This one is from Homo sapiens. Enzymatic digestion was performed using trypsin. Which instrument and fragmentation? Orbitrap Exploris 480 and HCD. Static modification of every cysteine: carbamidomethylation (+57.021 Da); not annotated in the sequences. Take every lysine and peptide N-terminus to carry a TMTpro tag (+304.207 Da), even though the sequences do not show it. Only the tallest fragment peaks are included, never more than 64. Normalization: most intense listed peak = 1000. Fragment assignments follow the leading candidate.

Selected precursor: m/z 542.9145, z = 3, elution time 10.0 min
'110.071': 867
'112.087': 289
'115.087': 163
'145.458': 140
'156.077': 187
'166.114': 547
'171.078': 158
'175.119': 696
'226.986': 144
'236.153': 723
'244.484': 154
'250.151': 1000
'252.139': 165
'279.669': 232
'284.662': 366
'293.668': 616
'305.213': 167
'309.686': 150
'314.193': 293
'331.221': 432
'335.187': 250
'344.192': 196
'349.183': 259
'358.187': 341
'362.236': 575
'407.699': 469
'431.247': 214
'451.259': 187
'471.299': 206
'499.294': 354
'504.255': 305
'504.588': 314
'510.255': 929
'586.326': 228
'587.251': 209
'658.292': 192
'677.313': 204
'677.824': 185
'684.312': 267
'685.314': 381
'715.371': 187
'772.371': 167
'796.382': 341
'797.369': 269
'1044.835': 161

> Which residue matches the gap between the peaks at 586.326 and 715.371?
It works out to 129.045, which fits glutamate (E) (residue mass 129.043).

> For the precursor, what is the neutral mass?
That works out to 1625.722 Da: (m/z − 1.00728) × 3.

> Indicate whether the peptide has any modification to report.
Yes, the peptide has phosphorylation on S9.

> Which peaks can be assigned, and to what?
Imm-H (110.07), Imm-R-17 (112.09), y2^2 (166.11), y1 (175.12), b2^2 (250.15), y4^2 (252.14), b3-18^2 (284.66), b3^2 (293.67), cleaved tag (305.21), y2-17 (314.19), y2 (331.22), b4-18^2 (349.18), b4^2 (358.19), b1 (362.24), y9-98^2 (407.70), a2 (471.30), b2 (499.29), precursor-98^3 (510.26), b3 (586.33), b12-98^2 (677.82), b4 (715.37)

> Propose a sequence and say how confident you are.
GHSEAGGGS(+79.97)GDRR (confidence 99%)

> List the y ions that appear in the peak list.
y1, y2 and y4.

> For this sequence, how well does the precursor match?
Theoretical m/z 542.9150; mass error -0.9 ppm.

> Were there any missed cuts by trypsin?
Uncut after R12; total 1.